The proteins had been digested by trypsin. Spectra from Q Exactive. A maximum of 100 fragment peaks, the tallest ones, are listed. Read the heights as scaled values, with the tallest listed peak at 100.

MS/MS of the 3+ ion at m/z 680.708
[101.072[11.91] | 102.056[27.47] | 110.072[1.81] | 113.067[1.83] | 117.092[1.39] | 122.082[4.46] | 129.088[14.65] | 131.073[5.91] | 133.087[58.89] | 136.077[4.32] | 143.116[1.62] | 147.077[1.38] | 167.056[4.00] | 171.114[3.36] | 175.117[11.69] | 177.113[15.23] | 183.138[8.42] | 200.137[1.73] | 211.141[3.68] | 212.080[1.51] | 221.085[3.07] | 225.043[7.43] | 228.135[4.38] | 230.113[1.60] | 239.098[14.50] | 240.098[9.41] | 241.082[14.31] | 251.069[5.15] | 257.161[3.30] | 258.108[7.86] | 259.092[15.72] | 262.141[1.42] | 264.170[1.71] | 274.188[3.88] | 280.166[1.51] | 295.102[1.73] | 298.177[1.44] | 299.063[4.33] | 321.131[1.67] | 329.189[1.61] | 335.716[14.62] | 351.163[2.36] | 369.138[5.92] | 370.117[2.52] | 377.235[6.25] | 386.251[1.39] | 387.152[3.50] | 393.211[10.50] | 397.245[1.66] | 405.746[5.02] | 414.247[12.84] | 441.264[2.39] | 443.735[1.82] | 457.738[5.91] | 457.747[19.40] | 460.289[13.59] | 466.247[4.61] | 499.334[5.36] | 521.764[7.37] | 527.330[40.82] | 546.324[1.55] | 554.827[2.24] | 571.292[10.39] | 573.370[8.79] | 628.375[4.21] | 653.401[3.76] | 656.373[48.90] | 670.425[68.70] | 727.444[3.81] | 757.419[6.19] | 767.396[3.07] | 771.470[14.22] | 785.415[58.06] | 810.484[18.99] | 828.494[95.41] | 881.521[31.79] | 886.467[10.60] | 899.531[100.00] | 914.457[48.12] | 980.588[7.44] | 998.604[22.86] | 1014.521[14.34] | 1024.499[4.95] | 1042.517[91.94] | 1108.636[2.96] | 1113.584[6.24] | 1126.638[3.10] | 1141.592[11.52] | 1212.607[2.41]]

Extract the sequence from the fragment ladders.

The neutral mass calculated from the precursor m/z 680.708 and charge 3+ is 2039.102 Da.

Start at 19.018 (water plus a proton) and follow the y series from the C-terminus:
y1 175.117: +156.099 = R
y2 274.188: +99.071 = V
y4 460.289: +186.101 = a gap consistent with S + V
y5 573.370: +113.081 = L/I
y6 670.425: +97.055 = P
y7 771.470: +101.045 = T
y8 828.494: +57.024 = G
y9 899.531: +71.037 = A
y10 998.604: +99.073 = V
Interval from the last y ion to the full peptide (MH+): 1041.51 = an open gap

b series | from N-terminus | start H+ (1.007):
b? 414.247: +413.240 = an open gap
b? 527.330: +113.083 = L/I
b? 656.373: +129.043 = E
b? 785.415: +129.042 = E
b? 914.457: +129.042 = E
b? 1042.517: +128.060 = Q
b? 1141.592: +99.075 = V

That gives <413.240>LEEEQVAGTPL<186.101>VR; these steps do not settle the rest. Leu and Ile weigh the same, so both are written L.

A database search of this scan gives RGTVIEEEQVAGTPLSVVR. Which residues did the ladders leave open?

413.240: RGTV, 413.239 by calculation
186.101: SV, 186.100 by calculation
Total: 2039.101 Da calculated, 2039.102 Da from the precursor.

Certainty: confident, 99%
Assignments: y9+ (899.53), y8+ (828.49), b9+ (1042.52), y6+ (670.43), b7+ (785.42), b6+ (656.37), b8+ (914.46), b5+ (527.33), y9-H2O+ (881.52), immonium E (102.06), y10+ (998.60), y8-H2O+ (810.48), int EE (259.09), y6++ (335.72), a9+ (1014.52), int EE-H2O (241.08), y7+ (771.47), y4+ (460.29), b4+ (414.25), immonium Q (101.07), y1+ (175.12), b10+ (1141.59), a8+ (886.47), b7++ (393.21), b10++ (571.29), int EQ-H2O (240.10), y5+ (573.37), int EQ (258.11), y10-H2O+ (980.59), b9++ (521.76), y7-H2O++ (377.24), a10+ (1113.58), a7+ (757.42), int EEQ-H2O (369.14), b8++ (457.74), a5+ (499.33), y8-H2O++ (405.75), b9-H2O+ (1024.50), int QV (228.14), a6+ (628.38), y2+ (274.19), y6-NH3+ (653.40), int EEQ (387.15), int VA (171.11), y2-NH3+ (257.16), b7-H2O+ (767.40), y11-H2O+ (1108.64), b11+ (1212.61), y9-H2O++ (441.26), y11-H2O++ (554.83), int QV-CO (200.14), b5++ (264.17), int PLSV (397.25), int AGT (230.11), int PLS-H2O (280.17), int PLS (298.18), a4+ (386.25)